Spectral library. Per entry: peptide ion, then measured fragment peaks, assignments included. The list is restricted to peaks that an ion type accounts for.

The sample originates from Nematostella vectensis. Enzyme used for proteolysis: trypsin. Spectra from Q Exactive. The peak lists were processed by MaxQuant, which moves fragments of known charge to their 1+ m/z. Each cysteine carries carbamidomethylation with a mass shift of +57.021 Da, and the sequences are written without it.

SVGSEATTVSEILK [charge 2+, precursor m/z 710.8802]
102.055 (5) "immonium E"
127.050 (3) "GS-H2O internal"
129.102 (12) "y1-H2O"
130.086 (4) "y1-NH3"
145.060 (6) "GS internal"
147.113 (10) "y1"
159.113 (100) "a2"
173.092 (2) "AT internal"
187.108 (34) "b2"
199.071 (3) "SE-H2O internal"
201.087 (4) "EA internal"
217.082 (6) "SE internal"
226.118 (4) "b3-H2O"
244.129 (11) "b3"
256.093 (9) "GSE-H2O internal"
260.197 (7) "y2"
274.102 (6) "GSE internal"
303.167 (1) "a4"
313.150 (4) "b4-H2O"
330.167 (3) "SEI internal"
331.161 (4) "b4"
345.139 (3) "GSEA internal"
373.280 (6) "y3"
442.191 (6) "b5-H2O"
460.205 (1) "b5"
502.321 (3) "y4"
513.231 (4) "b6-H2O"
589.357 (18) "y5"
688.425 (10) "y6"
789.470 (22) "y7"
890.518 (35) "y8"
943.541 (1) "y9-H2O"
961.555 (35) "y9"
1090.596 (14) "y10"
1216.643 (12) "y12-H2O"
1217.631 (3) "y12-NH3"
1234.650 (48) "y12"
Confidence: 99%

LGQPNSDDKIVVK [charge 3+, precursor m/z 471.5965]
101.071 (23) "immonium Q"
129.102 (14) "y1-H2O"
130.086 (9) "y1-NH3"
143.118 (6) "a2"
147.113 (17) "y1"
171.113 (12) "b2"
184.108 (3) "PN-CO internal"
186.087 (12) "GQ internal"
212.103 (9) "PN internal"
246.181 (11) "y2"
271.176 (3) "a3"
299.170 (6) "b3"
345.249 (6) "y3"
414.162 (3) "PNSD internal"
458.333 (3) "y4"
529.188 (3) "PNSDD internal"
548.804 (4) "y10-H2O^2"
586.429 (3) "y5"
701.457 (8) "y6"
903.513 (14) "y8"
1000.536 (2) "y9-NH3"
1017.558 (15) "y9"
1097.587 (11) "y10-NH3"
1114.610 (100) "y10"
1224.658 (6) "y11-H2O"
1225.647 (22) "y11-NH3"
1282.663 (4) "y12-NH3"
1299.689 (8) "y12"
Confidence: 99%